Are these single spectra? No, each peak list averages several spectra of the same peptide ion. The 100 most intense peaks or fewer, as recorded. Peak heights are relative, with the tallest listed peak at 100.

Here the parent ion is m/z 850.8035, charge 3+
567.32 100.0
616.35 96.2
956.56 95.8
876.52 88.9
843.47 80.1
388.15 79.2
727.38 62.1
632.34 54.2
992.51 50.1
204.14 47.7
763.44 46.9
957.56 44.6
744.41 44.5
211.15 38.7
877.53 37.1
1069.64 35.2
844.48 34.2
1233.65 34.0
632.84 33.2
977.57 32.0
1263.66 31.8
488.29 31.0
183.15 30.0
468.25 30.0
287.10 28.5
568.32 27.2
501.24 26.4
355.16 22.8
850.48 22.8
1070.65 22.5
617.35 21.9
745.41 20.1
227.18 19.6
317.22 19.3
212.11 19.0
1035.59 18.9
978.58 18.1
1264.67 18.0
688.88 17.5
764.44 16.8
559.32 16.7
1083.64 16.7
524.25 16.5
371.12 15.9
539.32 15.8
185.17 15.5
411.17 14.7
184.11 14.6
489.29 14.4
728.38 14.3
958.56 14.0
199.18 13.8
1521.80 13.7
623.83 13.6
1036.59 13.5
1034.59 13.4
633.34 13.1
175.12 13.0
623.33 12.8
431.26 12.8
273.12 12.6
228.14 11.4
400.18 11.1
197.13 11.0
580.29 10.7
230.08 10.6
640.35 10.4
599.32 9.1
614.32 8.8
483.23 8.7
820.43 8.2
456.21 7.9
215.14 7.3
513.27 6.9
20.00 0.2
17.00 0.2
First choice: VAEM(cam)LAPVLTGNDLILVQGAGNIGK (likely); (cam)-VAEMLAPVLTGNDLILVQGAGNIGK (long shot); VAEMLAPVLTGND(cam)LILVQGAGNIGK (long shot)
The site of the modification is ambiguous.
From protein: UDP-N-acetylmuramate--L-alanine ligase (murC, P17952)
Residues: 446-470
Protein's organism: Escherichia coli
Fragment ions (first sequence): 204.14 is y2; 273.12 is int TGN; 287.10 is int GND; 317.22 is y3; 388.15 is int TGND; 400.18 is int GNDL; 431.26 is y4; 488.29 is y5; 489.29 is y5 13C; 599.32 is y7-NH3; 616.35 is y7; 617.35 is y7 13C; 727.38 is y8-NH3; 728.38 is y8-NH3 13C; 744.41 is y8; 745.41 is y8 13C; 843.47 is y9; 844.48 is y9 13C; 956.56 is y10; 957.56 is y10 13C; 958.56 is y10 13C2; 1069.64 is y11; 1070.65 is y11 13C

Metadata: Taxonomy: Escherichia coli. Dissociation method: HCD.